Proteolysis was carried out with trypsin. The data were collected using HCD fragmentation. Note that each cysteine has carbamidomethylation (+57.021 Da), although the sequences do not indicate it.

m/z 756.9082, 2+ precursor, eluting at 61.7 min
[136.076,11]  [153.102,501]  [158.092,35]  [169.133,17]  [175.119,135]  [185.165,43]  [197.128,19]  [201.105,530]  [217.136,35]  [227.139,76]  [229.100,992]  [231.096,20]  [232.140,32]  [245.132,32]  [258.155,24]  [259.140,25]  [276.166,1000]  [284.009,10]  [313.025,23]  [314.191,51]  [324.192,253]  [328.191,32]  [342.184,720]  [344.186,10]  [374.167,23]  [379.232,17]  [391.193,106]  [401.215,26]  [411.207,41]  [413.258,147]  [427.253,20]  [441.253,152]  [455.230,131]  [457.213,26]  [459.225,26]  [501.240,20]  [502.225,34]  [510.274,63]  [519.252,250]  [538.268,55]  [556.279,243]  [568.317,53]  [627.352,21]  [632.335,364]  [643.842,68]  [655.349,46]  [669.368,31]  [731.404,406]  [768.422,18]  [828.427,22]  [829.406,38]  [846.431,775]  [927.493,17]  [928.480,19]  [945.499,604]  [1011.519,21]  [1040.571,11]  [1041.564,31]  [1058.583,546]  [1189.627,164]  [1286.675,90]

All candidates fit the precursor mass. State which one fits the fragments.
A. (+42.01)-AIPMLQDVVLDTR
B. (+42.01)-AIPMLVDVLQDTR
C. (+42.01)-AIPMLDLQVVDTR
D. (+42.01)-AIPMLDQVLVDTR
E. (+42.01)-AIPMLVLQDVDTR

Chosen: B ((+42.01)-AIPMLVDVLQDTR). The number of matched b and y ions is 12 for A, 16 for B, 12 for C, 12 for D and 13 for E.

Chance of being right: 99%
Explained peaks: y1-17 = 158.092 | y1 = 175.119 | internal PM-28 = 201.105 | internal ML-28 = 217.136 | b2 = 227.139 | internal PM = 229.100 | internal ML = 245.132 | y2-18 = 258.155 | y2-17 = 259.140 | y2 = 276.166 | b3 = 324.192 | internal IPM = 342.184 | y3-17 = 374.167 | y3 = 391.193 | internal LVDV = 427.253 | internal PMLV = 441.253 | b4 = 455.230 | internal MLVD = 459.225 | y4-18 = 501.240 | y4-17 = 502.225 | y4 = 519.252 | internal PMLVD = 556.279 | b5 = 568.317 | y5 = 632.335 | y11^2 = 643.842 | internal PMLVDV = 655.349 | y6 = 731.404 | y7-18 = 828.427 | y7-17 = 829.406 | y7 = 846.431 | y8-18 = 927.493 | y8-17 = 928.480 | y8 = 945.499 | y9-18 = 1040.571 | y9-17 = 1041.564 | y9 = 1058.583 | y10 = 1189.627 | y11 = 1286.675